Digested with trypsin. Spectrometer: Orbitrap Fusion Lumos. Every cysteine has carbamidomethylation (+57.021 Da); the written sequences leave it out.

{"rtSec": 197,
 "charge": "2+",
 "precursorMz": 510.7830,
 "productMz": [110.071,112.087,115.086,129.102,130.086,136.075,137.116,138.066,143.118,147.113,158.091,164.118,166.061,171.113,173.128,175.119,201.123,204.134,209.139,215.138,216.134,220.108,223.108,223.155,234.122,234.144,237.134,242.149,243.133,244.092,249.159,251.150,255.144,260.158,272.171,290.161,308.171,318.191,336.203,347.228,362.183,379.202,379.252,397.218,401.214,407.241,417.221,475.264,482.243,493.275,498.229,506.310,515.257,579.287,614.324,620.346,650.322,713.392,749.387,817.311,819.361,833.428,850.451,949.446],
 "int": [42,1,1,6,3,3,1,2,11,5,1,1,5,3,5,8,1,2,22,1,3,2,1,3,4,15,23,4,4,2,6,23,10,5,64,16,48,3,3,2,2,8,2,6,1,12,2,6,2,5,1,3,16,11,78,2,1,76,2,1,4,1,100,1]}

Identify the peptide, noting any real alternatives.
* AVHVVNEPR (near certain, 99%)

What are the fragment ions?
110.07	H immonium
112.09	R-NH3 immonium
143.12	a2
158.09	y1-NH3
171.11	b2
175.12	y1
209.14	int VH-CO
237.13	int VH
244.09	int NE
255.14	y2-NH3
272.17	y2
290.16	b3-H2O
308.17	b3
336.20	int VHV
401.21	y3
407.24	b4
417.22	y7-NH3 2+
475.26	y8 2+
498.23	y4-NH3
506.31	b5
515.26	y4
614.32	y5
620.35	b6
713.39	y6
749.39	b7
833.43	y7-NH3
850.45	y7

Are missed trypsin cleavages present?
No, none.

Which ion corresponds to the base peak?
Assignment for m/z 850.451: y7, i.e. the last 7 residues (HVVNEPR), charge 1+.